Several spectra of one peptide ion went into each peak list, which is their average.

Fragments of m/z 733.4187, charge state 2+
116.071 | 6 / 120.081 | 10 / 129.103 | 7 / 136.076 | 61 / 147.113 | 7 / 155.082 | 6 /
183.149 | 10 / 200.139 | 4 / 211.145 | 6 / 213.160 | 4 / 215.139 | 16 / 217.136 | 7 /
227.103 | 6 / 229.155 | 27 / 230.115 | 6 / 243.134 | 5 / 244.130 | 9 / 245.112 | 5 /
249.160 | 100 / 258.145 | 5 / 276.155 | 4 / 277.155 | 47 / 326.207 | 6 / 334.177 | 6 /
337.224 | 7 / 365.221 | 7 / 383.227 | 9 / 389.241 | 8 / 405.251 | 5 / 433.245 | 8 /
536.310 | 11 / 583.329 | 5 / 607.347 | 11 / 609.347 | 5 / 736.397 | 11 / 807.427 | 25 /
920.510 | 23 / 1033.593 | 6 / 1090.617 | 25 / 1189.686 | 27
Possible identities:
- YIVGLLAEAFLEK (confidence 0.99)
Elemental formula: C71H112N14O19 | Theoretical neutral mass: 1464.8228 Da | Matched intensity: 74% | Backbone bonds with an ion: 10 of 12 | Protein match: Phosphomannomutase (manB, P24175) | Organism: Escherichia coli | Order taken from the database: Y1-I2, A7-E8
Peak identities: a2 249.160 | imm. Y 136.076 | b2 277.155 | y11 1189.686 | y10 1090.617 | y7 807.427 | y8 920.510 | internal LE-CO 215.139 | y4 536.310 | y5 607.347 | imm. F 120.081 | b4 433.245 | y3 389.241 | y1 147.113 | y1-H2O 129.103 | y9 1033.593 | a4 405.251 | internal LE 243.134 | y2-H2O 258.145 | y2 276.155 | internal IV 213.160

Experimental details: Species of origin: Escherichia coli. Fragmentation type: HCD.